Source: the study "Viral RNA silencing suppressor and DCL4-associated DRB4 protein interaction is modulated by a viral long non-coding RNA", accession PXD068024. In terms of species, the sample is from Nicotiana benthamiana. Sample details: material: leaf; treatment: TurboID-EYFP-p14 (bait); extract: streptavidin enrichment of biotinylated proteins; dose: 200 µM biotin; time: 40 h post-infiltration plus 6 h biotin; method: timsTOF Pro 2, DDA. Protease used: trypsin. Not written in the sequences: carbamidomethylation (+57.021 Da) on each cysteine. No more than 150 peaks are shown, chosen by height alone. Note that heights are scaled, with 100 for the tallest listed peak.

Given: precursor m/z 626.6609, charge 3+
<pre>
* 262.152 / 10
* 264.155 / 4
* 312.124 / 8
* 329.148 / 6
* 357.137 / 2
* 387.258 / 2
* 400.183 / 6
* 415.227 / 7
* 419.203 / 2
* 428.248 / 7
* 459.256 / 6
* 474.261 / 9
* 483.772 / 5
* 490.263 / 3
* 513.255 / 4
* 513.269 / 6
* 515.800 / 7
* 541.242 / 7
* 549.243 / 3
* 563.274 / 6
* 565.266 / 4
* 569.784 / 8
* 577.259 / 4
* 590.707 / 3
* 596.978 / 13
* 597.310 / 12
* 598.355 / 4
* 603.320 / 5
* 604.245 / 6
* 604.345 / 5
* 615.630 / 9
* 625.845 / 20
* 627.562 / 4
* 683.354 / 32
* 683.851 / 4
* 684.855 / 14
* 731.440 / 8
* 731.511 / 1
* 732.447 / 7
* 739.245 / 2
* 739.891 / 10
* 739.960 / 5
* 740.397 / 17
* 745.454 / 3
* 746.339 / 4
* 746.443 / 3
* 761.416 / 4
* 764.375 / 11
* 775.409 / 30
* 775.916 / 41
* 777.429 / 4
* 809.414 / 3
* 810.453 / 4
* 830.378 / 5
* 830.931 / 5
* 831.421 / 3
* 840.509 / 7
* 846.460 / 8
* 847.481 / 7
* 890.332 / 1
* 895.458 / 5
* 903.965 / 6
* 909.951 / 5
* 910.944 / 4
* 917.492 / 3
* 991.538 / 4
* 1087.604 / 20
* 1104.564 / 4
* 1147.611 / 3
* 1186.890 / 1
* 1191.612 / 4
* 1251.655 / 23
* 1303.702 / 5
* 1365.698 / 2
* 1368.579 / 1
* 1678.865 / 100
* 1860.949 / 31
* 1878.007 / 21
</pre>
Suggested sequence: AQEAIDYGIADKIIDSR (almost certain)
Elemental formula: C81H132N22O29
Precursor mass error: +4.2 ppm
Explained intensity: 54%
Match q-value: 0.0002
Explained peaks: 262.152 y2; 312.124 b3-NH3; 329.148 b3; 400.183 b4; 415.227 y7-NH3 2+; 428.248 internal IADK; 459.256 y8 2+; 490.263 y4; 513.269 b5; 515.800 y9 2+; 683.354 y12 2+; 683.851 y12 2+ 13C; 731.440 y6; 732.447 y6 13C; 739.891 y13 2+; 740.397 y13 2+ 13C; 775.409 y14 2+; 775.916 y14 2+ 13C; 830.378 b8-H2O; 830.931 y15-H2O 2+; 831.421 y15-NH3 2+; 846.460 y7; 895.458 y16-NH3 2+; 903.965 y16 2+; 917.492 y8; 1087.604 y10; 1365.698 y12; 1678.865 y15